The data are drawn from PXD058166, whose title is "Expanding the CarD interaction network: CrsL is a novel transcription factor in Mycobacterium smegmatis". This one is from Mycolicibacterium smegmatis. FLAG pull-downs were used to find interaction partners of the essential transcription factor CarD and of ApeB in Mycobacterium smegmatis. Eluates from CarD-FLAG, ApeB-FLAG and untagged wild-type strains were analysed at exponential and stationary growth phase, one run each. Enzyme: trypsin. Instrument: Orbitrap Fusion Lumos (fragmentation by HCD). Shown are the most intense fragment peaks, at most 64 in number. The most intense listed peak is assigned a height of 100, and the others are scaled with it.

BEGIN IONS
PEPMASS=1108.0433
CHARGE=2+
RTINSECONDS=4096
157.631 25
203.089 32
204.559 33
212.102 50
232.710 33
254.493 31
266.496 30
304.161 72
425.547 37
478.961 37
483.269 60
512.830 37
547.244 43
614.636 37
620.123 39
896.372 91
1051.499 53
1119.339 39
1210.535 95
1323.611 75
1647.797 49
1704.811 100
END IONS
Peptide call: IPNWGPINLNTVFSDQDER
Conf.: probable, 90%
Modified residues: none
Elemental formula: C98H147N27O32
Calculated mass: 2214.0705 Da
Precursor mass error: +0.7 ppm
Observed mass: 2214.072 Da
Peak labels: [(304.161, "y2 +ER"), (547.244, "y4 +QD"), (896.372, "y7 +FSD"), (1210.535, "y10 +NTV"), (1323.611, "y11 +L"), (1647.797, "y14 +PIN"), (1704.811, "y15 +G"), (1051.499, "y18 2+ +PNW"), (212.102, "int. PN")]